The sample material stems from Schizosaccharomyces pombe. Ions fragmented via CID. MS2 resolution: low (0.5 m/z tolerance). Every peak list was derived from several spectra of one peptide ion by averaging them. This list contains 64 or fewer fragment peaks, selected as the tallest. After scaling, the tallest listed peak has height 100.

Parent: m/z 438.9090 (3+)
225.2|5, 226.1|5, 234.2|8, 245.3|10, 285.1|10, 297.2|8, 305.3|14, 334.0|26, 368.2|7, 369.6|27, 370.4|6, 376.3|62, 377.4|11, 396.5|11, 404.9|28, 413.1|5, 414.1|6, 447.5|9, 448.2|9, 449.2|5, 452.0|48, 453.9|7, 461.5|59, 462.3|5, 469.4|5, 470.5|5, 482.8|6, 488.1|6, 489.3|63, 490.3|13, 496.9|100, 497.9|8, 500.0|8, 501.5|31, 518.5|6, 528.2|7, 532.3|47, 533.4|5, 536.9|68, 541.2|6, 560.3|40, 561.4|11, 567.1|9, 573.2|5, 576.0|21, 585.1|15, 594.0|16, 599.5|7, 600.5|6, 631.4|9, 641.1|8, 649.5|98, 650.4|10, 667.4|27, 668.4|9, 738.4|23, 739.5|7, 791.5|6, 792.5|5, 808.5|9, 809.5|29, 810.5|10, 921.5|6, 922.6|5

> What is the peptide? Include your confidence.
QNAVRDAAIAASK [99%]

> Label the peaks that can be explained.
b10-H2O²⁺ = 496.9, y11²⁺ = 536.9, y5 = 489.3, y4 = 376.3, b9-H2O²⁺ = 461.5, y9²⁺ = 452.0, b11-H2O²⁺ = 532.3, y6 = 560.3, y10²⁺ = 501.5, b8-H2O²⁺ = 404.9, b12-H2O²⁺ = 576.0, y12²⁺ = 594.0, b12²⁺ or y12-H2O²⁺ = 585.1, y3 = 305.3, y5 iso1 = 490.3, y12³⁺ = 396.5, y4 iso1 = 377.4, y6 iso1 = 561.4, y5²⁺ = 245.3, b5²⁺ = 285.1, y7 = 631.4, b8-H2O = 808.5, y2 = 234.2, b3-NH3 = 297.2, b9-H2O = 921.5, b2-H2O = 225.2, b9²⁺ = 470.5, b4 = 413.1

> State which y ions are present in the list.
y2, y3, y4, y5, y6, y7, y9, y10, y11 and y12.

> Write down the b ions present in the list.
b4, b5 and b9.